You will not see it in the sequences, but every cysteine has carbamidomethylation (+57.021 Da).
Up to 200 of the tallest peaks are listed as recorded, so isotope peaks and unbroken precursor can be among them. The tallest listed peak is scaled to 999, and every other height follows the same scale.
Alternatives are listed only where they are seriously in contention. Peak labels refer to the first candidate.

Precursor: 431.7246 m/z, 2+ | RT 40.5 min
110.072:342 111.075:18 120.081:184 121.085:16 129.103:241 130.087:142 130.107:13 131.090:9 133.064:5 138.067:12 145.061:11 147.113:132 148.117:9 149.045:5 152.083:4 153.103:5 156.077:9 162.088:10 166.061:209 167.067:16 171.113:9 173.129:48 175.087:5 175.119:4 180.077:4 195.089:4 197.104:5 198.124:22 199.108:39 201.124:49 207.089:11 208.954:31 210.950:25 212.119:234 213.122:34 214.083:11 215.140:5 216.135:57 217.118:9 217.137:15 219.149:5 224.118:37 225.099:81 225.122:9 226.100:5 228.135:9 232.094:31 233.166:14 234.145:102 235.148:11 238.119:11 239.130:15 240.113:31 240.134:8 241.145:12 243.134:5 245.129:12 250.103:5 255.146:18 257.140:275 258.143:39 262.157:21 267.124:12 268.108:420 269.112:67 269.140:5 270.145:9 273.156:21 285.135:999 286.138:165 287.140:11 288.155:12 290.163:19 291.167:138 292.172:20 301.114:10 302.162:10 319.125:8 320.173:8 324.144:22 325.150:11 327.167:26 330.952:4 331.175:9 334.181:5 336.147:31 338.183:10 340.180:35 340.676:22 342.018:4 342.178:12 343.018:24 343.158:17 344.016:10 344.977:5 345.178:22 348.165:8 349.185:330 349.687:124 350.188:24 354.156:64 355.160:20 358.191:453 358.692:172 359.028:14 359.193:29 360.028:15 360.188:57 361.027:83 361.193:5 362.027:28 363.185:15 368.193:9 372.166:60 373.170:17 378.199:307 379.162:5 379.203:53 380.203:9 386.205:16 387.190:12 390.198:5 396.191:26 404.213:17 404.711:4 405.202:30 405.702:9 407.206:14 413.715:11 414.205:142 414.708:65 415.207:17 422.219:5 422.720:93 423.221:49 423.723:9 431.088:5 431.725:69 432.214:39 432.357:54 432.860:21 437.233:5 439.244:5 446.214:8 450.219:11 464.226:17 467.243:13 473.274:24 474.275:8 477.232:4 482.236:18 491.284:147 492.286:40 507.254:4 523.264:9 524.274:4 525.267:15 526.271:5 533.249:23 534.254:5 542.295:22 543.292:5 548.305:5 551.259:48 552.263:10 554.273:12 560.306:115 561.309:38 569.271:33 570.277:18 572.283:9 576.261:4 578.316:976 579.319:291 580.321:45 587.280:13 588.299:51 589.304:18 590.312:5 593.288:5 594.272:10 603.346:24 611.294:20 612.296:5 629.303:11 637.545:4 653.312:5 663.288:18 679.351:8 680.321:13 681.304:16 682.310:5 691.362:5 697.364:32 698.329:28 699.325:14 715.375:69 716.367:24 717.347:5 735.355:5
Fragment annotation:
  147.113 y1
  234.145 y2
  291.167 y3
  378.199 y4
  491.284 y5
  578.316 y6
  715.375 y7
  358.191 y7^2
  285.135 b2
  372.166 b3
  572.283 b5
  629.303 b6
  129.103 y1-H2O
  130.087 y1-NH3
  216.135 y2-H2O
  217.118 y2-NH3
  273.156 y3-H2O
  360.188 y4-H2O
  473.274 y5-H2O
  560.306 y6-H2O
  697.364 y7-H2O
  349.185 y7-H2O^2
  267.124 b2-H2O
  354.156 b3-H2O
  467.243 b4-H2O
  554.273 b5-H2O
  611.294 b6-H2O
  698.329 b7-H2O
  257.140 a2
  422.720 prec-H2O^2
  431.725 prec^2
  145.061 SG internal
  173.129 SL-CO internal
  197.104 HS-CO internal
  201.124 SL internal
  207.089 HS-H2O internal
  214.083 SGS-H2O internal
  225.099 HS internal
  232.094 SGS internal
  240.134 LSG-H2O internal
  258.143 LSG internal
  270.145 SLS-H2O internal
  288.155 SLS internal
  320.173 HSL-H2O internal
  338.183 HSL internal
  345.178 SLSG internal
  110.072 imm(H)
  120.081 imm(F)
  111.075 imm(H)+i
  121.085 imm(F)+i
  130.107 y1-H2O+i
  131.090 y1-NH3+i
  148.117 y1+i
  217.137 y2-H2O+i
  226.100 HS internal+i
  235.148 y2+i
  286.138 b2+i
  287.140 b2+2i
  292.172 y3+i
  349.687 y7-H2O^2+i
  350.188 y7-H2O^2+2i
  355.160 b3-H2O+i
  358.692 y7^2+i
  359.193 y7^2+2i
  361.193 y4-H2O+i
  373.170 b3+i
  379.203 y4+i
  380.203 y4+2i
  423.221 prec-H2O^2+i
  423.723 prec-H2O^2+2i
  474.275 y5-H2O+i
  492.286 y5+i
  561.309 y6-H2O+i
  579.319 y6+i
  580.321 y6+2i
  612.296 b6-H2O+i
Ranking:
- FHSLSGSK (very strong)
Precursor mass error: +0.2 ppm
Matched intensity: 71%
Bond coverage: 7 of 7
Protein: Serum response factor-binding protein 1 (SRFBP1, Q8NEF9)
Position in protein: 345-352
Taxon: Homo sapiens
Observed mass: 861.435 Da
Order not fixed by the main ion series: none

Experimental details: The specimen is from Homo sapiens. For these spectra the fragmentation method was HCD.